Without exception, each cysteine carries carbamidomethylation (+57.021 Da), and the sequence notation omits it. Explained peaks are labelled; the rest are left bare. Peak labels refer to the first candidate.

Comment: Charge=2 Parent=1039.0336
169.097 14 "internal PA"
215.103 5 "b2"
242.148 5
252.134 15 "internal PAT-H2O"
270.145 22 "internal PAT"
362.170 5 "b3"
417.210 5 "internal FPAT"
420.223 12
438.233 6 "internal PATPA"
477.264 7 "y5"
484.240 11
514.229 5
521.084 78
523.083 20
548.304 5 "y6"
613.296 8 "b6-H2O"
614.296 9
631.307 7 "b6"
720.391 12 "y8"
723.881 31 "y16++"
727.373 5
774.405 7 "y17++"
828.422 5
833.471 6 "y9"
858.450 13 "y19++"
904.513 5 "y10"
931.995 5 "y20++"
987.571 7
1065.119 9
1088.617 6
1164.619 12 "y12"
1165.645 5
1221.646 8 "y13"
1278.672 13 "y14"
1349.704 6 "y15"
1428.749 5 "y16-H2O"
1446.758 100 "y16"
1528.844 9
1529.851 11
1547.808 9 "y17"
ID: VDFPATPAGGPYAITAATASAK, almost certain
Mods: none | Calculated monoisotopic mass: 2076.0528 Da | Share of listed intensity explained: 63% | Cleavages seen: 13 of 21 | Protein's organism: Caulobacter vibrioides | Measured neutral mass: 2076.053 Da

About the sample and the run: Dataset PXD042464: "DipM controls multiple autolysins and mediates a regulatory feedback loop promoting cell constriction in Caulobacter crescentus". organism=Caulobacter vibrioides. Conditions of this sample: strain: NA1000 derivative; material: cells; extract: anti-FLAG co-immunoprecipitation after formaldehyde crosslinking. Proteolysis was carried out with trypsin. MS instrument: Q Exactive Plus | fragmentation: HCD.